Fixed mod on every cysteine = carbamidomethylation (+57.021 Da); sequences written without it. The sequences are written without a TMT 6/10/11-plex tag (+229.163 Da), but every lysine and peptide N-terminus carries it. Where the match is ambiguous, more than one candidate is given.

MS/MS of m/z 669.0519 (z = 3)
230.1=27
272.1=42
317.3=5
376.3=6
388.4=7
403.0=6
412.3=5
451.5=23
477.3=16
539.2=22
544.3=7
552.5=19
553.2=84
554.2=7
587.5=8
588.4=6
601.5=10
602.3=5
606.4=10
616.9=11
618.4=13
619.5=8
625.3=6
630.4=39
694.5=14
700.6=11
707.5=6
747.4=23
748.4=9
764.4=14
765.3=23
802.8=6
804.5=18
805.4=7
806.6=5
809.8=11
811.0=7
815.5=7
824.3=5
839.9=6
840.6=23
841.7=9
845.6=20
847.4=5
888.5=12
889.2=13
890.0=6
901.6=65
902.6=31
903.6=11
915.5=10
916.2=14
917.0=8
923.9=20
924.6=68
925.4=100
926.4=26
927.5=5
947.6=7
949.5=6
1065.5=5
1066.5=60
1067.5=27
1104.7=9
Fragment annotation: 376.3 -> y1+ +K | 477.3 -> y2+ +T | 606.4 -> y3+ +E | 707.5 -> y4+ +T | 804.5 -> y5+ +P | 403.0 -> y5++ | 901.6 -> y6+ +P | 451.5 -> y6++ | 694.5 -> y8++ +EK | 809.8 -> y10++ +TE | 317.3 -> b1+ +S | 388.4 -> b2+ +A | 618.4 -> b4+ +TE | 747.4 -> b5+ +E | 1104.7 -> b6+ +K | 553.2 -> b6++ | 601.5 -> b7++ +P | 700.6 -> b9++ +PT | 765.3 -> b10++ +E | 815.5 -> b11++ +T | 748.4 -> b5+ iso1 | 805.4 -> y5+ iso1 | 902.6 -> y6+ iso1
Assignment: SATEEKPPTETK
Confidence: 99%
Monoisotopic mass: 2004.1348 Da; Error: -0.4 ppm; Intensity explained: 37%; Bonds covered: 10 of 11; From protein: Uncharacterized protein (PECAL_2P09000, A0A8J2SHJ5); Residues: 181-192; Protein's organism: Pelagomonas calceolata; Specificity: one end was not made by the enzyme; Order taken from the database: T3-E4

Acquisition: Organism(s): Pelagomonas calceolata. Cell pellets lysed, proteins reduced, alkylated, trypsin digested, C18 desalted, TMT10plex labelled with pooled reference channels, five sets fractionated by high-pH C18 and analysed on an LTQ Orbitrap Velos. Conditions of this sample: strain: CCMP1756; material: cells; medium: Aquil synthetic seawater; mixed conditions: iron replete, deplete and resupply at high and low light, day and night, plus pooled reference; fraction: 4. Peptides were generated by digestion with trypsin. Instrument: LTQ Orbitrap Velos (fragmentation by CID). Fragment m/z values are accurate only to about 0.5.